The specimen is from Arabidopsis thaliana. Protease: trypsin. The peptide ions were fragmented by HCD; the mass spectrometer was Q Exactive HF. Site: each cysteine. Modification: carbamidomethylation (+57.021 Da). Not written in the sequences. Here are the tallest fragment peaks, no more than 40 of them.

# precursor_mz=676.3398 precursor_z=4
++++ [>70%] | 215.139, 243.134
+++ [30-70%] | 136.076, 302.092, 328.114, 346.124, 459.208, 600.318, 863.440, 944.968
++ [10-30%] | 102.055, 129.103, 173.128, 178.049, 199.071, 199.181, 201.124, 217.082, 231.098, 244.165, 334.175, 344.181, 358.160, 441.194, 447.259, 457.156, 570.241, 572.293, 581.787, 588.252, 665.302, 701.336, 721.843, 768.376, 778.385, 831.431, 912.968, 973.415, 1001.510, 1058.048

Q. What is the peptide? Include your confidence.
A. LEDTELIYGILIDKDM(+15.99)SHPQMPK
Estimated confidence: 98%

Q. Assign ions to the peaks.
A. 215.139 a_2; 243.134 b_2; 944.968 y_16²⁺; 459.208 b_4; 346.124 EDT internal; 863.440 y_15²⁺; 136.076 imm. Y; 328.114 EDT-H2O internal; 600.318 y_5; 1001.510 y_17²⁺; 778.385 y_13²⁺; 721.843 y_12²⁺; 244.165 y_2; 231.098 TE internal; 129.103 y_1-H2O; 665.302 y_11²⁺; 217.082 DT internal; 199.071 DT-H2O internal; 441.194 b_4-H2O; 358.160 b_3; 570.241 b_5-H2O; 912.968 y_16-CH4SO²⁺; 588.252 b_5; 344.181 TEL internal; 102.055 imm. E; 334.175 IYG internal; 447.259 LIYG internal; 701.336 b_6; 1058.048 y_18²⁺